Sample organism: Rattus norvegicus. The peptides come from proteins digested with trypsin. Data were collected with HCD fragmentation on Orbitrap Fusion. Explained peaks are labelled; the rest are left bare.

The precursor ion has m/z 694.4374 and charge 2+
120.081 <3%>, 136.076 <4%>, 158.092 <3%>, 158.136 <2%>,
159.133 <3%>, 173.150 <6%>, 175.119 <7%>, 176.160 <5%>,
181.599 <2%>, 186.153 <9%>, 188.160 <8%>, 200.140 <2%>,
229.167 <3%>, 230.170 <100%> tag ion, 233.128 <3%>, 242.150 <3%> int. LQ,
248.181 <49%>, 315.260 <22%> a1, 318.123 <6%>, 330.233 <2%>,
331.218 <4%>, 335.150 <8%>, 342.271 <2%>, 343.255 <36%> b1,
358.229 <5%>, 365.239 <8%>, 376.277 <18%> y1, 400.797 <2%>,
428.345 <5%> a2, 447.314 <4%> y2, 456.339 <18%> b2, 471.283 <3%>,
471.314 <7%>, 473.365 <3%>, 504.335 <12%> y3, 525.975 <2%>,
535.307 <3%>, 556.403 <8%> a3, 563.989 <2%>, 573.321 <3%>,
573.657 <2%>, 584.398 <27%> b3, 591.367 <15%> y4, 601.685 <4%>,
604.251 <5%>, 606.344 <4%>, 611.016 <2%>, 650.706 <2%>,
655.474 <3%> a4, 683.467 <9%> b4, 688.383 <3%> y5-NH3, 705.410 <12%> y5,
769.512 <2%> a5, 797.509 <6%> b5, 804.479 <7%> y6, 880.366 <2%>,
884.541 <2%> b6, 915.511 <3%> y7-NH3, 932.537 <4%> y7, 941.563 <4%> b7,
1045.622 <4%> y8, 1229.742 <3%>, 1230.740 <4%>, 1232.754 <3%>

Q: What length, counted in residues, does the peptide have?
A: 9 residues long.

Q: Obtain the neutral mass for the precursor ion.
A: First m/z − 1.00728, then × 2: 1386.860 Da.

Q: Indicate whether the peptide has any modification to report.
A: Yes, the peptide carries a TMT 6/10/11-plex tag on the N-terminus and a TMT 6/10/11-plex tag on K9.

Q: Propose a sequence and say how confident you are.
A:
1. (+229.16)-LLQVNSGAK(+229.16) (0.99)

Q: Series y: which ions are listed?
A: y1, y2, y3, y4, y5, y6, y7 and y8.

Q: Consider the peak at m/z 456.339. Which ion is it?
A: What appears at m/z 456.339 is b2, namely the first 2 residues (LL), charge 1+.